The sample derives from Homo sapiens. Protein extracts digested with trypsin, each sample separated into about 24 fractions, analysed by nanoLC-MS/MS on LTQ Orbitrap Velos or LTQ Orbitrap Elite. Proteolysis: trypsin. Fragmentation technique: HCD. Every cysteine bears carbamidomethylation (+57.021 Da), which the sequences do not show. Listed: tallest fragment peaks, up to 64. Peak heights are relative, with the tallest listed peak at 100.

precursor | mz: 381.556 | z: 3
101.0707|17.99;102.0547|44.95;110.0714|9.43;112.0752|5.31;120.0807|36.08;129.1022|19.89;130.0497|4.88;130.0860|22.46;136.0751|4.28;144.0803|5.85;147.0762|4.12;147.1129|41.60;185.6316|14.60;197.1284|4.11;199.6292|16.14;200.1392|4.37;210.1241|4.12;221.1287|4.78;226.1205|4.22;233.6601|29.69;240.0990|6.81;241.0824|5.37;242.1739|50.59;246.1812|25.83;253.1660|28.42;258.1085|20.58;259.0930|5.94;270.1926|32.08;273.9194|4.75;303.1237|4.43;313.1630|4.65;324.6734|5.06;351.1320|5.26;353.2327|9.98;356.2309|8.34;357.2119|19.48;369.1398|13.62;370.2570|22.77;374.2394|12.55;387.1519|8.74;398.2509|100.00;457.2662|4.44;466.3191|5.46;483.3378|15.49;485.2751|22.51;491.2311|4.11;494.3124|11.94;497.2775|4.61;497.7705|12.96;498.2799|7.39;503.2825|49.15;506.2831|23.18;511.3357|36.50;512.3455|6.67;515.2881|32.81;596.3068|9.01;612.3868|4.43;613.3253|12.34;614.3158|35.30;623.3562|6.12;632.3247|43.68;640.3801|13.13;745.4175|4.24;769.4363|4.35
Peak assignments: 101.0707 -> imm Q; 102.0547 -> imm E; 129.1022 -> y1-18; 130.0860 -> y1-17; 147.1129 -> y1; 199.6292 -> b3^2; 240.0990 -> int. EQ-18; 241.0824 -> int. EE-18; 246.1812 -> y2; 253.1660 -> b2-17; 258.1085 -> int. EQ; 259.0930 -> int. EE; 270.1926 -> b2; 356.2309 -> y3-18; 357.2119 -> y3-17; 369.1398 -> int. EEQ-18; 370.2570 -> a3; 374.2394 -> y3; 387.1519 -> int. EEQ; 398.2509 -> b3; 483.3378 -> a4; 485.2751 -> y4-18; 494.3124 -> b4-17; 503.2825 -> y4; 506.2831 -> y8-18^2; 511.3357 -> b4; 515.2881 -> y8^2; 612.3868 -> a5; 614.3158 -> y5-18; 623.3562 -> b5-17; 632.3247 -> y5; 640.3801 -> b5
Rank 1: LRQLEEQVK, probability 99%
Modified residues: none; Elemental formula: C49H87N15O16; Calculated mass: 1141.6455 Da; Matched intensity: 72%; Backbone bonds with an ion: 8 of 8; From protein: KN motif and ankyrin repeat domain-containing protein 2 (KANK2, Q63ZY3); Stretches of unproven order: none